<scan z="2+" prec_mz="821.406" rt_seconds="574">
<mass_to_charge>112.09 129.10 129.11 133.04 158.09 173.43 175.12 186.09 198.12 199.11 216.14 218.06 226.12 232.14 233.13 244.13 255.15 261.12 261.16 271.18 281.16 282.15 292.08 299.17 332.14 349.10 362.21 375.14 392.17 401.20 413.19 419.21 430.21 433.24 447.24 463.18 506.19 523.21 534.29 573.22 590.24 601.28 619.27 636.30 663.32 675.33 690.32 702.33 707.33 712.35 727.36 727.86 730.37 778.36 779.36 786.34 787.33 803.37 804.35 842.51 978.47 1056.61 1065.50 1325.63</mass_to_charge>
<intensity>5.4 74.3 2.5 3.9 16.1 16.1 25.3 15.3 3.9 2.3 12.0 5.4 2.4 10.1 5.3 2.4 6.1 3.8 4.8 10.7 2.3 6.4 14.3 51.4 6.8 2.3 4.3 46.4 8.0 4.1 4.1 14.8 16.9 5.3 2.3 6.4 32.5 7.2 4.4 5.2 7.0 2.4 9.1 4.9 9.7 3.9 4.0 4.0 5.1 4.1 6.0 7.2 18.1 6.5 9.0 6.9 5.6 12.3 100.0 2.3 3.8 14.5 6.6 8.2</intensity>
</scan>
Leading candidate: TSKPYSTVDETATNK (prob. 0.99)
PTMs: none
Molecular formula: C69H112N18O28
Calculated mass: 1640.7893 Da
Share of listed intensity explained: 29%
Backbone bonds with an ion: 10 of 14
Neutral mass: 1640.797 Da
Order taken from the database: T1-S2, P4-Y5, T7-V8, N14-K15
Labelled peaks:
261.16	y2 +NK
362.21	y3 +T
433.24	y4 +A
534.29	y5 +T
663.32	y6 +E
778.36	y7 +D
978.47	y9 +TV
1065.50	y10 +S
1325.63	y12 +PY
727.36	y13++ +K
129.10	y1-H2O
244.13	y2-NH3
430.21	y8-H2O++
299.17	b3-H2O
727.86	y13++ isotope

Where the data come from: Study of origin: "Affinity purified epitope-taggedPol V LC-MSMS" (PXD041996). This sample is of Arabidopsis thaliana origin. Conditions of this sample: strain: T87 cell line; material: cultured cells; genotype: stably expressing 3xFLAG-10xHis-NRPE1 and GFP; extract: anti-FLAG affinity purified Pol V complex; medium: JPL3 medium. Enzyme used for proteolysis: trypsin. Precursors were fragmented using HCD; instrument: Q Exactive.